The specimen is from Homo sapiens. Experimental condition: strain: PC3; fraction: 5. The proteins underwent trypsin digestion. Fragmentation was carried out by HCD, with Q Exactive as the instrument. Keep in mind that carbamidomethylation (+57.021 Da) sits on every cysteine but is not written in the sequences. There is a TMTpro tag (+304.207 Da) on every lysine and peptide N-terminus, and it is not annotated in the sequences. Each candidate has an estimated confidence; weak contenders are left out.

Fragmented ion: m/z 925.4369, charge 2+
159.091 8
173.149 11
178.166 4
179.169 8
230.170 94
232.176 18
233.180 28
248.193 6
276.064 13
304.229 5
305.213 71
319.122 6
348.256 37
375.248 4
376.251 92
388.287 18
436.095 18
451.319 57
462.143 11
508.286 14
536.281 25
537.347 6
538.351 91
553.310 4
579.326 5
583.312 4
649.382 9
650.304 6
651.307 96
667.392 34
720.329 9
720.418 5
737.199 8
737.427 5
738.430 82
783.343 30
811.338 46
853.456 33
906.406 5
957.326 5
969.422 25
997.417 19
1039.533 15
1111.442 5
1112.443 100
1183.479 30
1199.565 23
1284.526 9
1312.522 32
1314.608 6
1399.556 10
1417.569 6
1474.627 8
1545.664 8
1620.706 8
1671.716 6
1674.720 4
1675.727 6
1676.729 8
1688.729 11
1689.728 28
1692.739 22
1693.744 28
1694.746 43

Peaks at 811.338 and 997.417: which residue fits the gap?
Here the gap is 186.079, a match for tryptophan (W) with its residue mass of 186.079.

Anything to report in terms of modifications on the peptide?
No.

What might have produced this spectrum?
ACDCWDAESK
Chance of being right: 99%
Lower-ranked matches: -

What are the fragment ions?
m/z 159.09: immonium W
m/z 276.06: int CD
m/z 305.21: whole tag
m/z 348.26: a1
m/z 376.25: b1
m/z 436.10: int CDC
m/z 451.32: y1
m/z 462.14: int DCW
m/z 508.29: a2
m/z 536.28: b2
m/z 538.35: y2
m/z 649.38: y3-H2O
m/z 651.31: b3
m/z 667.39: y3
m/z 720.42: y4-H2O
m/z 738.43: y4
m/z 783.34: a4
m/z 811.34: b4
m/z 853.46: y5
m/z 969.42: a5
m/z 997.42: b5
m/z 1039.53: y6
m/z 1112.44: b6
m/z 1183.48: b7
m/z 1199.57: y7
m/z 1284.53: a8
m/z 1312.52: b8
m/z 1399.56: b9
m/z 1474.63: y9

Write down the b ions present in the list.
b1, b2, b3, b4, b5, b6, b7, b8 and b9.

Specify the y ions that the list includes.
y1, y2, y3, y4, y5, y6, y7 and y9.

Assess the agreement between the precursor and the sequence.
The mass error is -2.1 ppm, as the calculated m/z is 925.4389.

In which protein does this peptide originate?
Glycine--tRNA ligase (GARS1, P41250), residues 441 to 450.